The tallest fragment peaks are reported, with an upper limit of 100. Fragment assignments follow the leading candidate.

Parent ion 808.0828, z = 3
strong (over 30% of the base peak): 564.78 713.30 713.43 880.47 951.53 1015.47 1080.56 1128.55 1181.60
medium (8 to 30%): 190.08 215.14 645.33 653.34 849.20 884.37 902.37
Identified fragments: y5 653.34 | y7 +NL 880.47 | y9 +EA 1080.56 | y10 +T 1181.60 | b8 902.37 | b9 +L 1015.47 | b10 +I 1128.55 | b10(2+) 564.78 | b8-H2O 884.37 | internal-LT 215.14
Likeliest peptide: KTNPDD(cam)SSLILTEANLYLETK (10%); KTNPD(cam)DSSLILTEANLYLETK (10%); (cam)-KTNPDDSSLILTEANLYLETK (10%); none of these (70%)
Too few site-determining ions to place the modification firmly.
Precursor neutral mass: 2421.227 Da

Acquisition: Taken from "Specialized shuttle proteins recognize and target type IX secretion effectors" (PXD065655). The sample analysed here came from Flavobacterium johnsoniae. Sample conditions: strain: CJ1827 (streptomycin-resistant derivative of ATCC 17061); material: cell lysate; medium: Casitone Yeast Extract (CYE); extract: anti-GFP co-immunoprecipitation after DSSO cross-linking. Protease for the digest: trypsin. Instrument: Q Exactive Plus. The peak lists were processed by MaxQuant, which moves fragments of known charge to their 1+ m/z.